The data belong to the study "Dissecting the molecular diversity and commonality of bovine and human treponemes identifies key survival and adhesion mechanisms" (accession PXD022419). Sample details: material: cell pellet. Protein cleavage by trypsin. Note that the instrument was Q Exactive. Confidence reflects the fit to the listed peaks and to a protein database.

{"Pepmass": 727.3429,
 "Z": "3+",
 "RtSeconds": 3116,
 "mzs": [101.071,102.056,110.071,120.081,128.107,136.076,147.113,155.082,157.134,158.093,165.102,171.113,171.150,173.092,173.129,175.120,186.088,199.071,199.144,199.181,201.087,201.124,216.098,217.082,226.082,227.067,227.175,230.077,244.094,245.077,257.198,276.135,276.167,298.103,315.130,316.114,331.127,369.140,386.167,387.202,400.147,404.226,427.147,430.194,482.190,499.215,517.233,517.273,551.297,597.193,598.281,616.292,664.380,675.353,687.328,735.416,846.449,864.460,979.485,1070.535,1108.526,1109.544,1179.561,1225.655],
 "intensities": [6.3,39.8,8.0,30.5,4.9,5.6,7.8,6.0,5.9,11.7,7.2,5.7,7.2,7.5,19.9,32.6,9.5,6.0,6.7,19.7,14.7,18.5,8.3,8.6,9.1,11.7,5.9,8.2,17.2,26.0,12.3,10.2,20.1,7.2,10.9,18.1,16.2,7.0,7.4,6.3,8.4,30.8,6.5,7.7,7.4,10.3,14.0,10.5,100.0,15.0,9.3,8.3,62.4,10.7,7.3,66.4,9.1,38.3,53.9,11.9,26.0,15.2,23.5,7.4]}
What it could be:
1. VTNDSVAANEAEDEALFQTR (prob. 0.99)
Elemental formula: C90H142N26O37
Monoisotopic mass: 2179.0029 Da
Mass error: +1.8 ppm
Explained intensity: 81%
Fragment assignments:
y1	175.120
y2	276.167
y3	404.226
y4	551.297
y5	664.380
y6	735.416
y7	864.460
y8	979.485
y9	1108.526
y10	1179.561
b2	201.124
b4	430.194
b5	517.233
b6	616.292
b7	687.328
y1-NH3	158.093
y3-NH3	387.202
y7-H2O	846.449
b5-H2O	499.215
b6-H2O	598.281
a2	173.129
internal VA	171.113
internal EA-CO	173.092
internal AN	186.088
internal EA	201.087
internal TN	216.098
internal ED-CO	217.082
internal NE-H2O	226.082
internal ED-H2O	227.067
internal ND	230.077
internal NE	244.094
internal ED	245.077
internal FQ	276.135
internal AED-H2O	298.103
internal ANE	315.130
internal AED	316.114
internal TND	331.127
internal AANE	386.167
imm Q	101.071
imm E	102.056
imm F	120.081